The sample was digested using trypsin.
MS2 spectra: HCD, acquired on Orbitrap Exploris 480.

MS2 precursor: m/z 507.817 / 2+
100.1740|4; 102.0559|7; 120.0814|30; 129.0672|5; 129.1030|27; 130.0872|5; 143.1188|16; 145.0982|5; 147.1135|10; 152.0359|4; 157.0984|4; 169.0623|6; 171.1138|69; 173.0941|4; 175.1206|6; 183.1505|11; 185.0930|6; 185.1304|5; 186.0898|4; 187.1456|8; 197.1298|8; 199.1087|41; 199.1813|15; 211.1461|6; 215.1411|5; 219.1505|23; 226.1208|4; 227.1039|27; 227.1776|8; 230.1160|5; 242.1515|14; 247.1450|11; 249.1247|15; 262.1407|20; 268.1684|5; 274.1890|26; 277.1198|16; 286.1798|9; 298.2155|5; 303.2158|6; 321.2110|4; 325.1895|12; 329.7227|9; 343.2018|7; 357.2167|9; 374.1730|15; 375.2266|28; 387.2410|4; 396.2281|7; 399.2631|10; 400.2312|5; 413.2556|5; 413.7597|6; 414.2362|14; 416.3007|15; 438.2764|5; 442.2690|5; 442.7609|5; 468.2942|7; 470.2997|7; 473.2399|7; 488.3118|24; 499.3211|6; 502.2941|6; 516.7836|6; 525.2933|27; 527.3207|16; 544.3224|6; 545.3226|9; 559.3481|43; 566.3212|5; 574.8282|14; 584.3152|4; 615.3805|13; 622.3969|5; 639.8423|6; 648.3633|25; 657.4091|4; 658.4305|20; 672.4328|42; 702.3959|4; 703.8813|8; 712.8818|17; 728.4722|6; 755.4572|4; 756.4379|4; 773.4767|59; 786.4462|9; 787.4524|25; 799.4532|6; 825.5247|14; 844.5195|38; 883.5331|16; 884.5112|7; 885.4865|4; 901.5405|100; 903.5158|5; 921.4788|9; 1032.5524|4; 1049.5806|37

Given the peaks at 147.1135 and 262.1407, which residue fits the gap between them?
Delta = 115.0272; match: aspartate (D) (residue mass 115.0269).

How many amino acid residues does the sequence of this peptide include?
A total of 10 residues.

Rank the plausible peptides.
LGATLAIIDK
Confidence: almost certain
Next best: none close

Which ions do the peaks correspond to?
129.07 is int. GA | 129.10 is y1-H2O | 130.09 is y1-NH3 | 143.12 is a2 | 145.10 is int. AT-CO | 147.11 is y1 | 171.11 is b2 | 173.09 is int. AT | 185.13 is int. LA | 187.15 is int. TL-CO | 197.13 is int. TL-H2O | 199.18 is int. II-CO | 215.14 is int. TL | 227.18 is int. II | 230.12 is int. GAT | 242.15 is b3 | 262.14 is y2 | 268.17 is int. ATL-H2O | 286.18 is int. ATL | 298.22 is int. LAI | 325.19 is b4-H2O | 343.20 is b4 | 357.22 is y3-H2O | 375.23 is y3 | 387.24 is y7^2+ | 399.26 is int. TLAI | 413.76 is y8-H2O^2+ | 438.28 is b5-H2O | 442.27 is y9-H2O^2+ | 442.76 is y9-NH3^2+ | 470.30 is y4-H2O | 488.31 is y4 | 527.32 is b6 | 559.35 is y5 | 622.40 is b7-H2O | 672.43 is y6 | 773.48 is y7 | 844.52 is y8 | 883.53 is y9-H2O | 884.51 is y9-NH3 | 901.54 is y9

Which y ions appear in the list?
y1, y2, y3, y4, y5, y6, y7, y8 and y9.

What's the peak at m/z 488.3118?
mz=488.3118; ion=y4; description=the last 4 residues (IIDK), charge 1+

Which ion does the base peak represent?
Ion y9 is the peak at m/z 901.5405: the last 9 residues (GATLAIIDK), charge 1+.

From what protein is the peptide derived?
Ribose-phosphate pyrophosphokinase (prs, A0A4V0YQP3, Solidesulfovibrio carbinolicus), residues 185 to 194.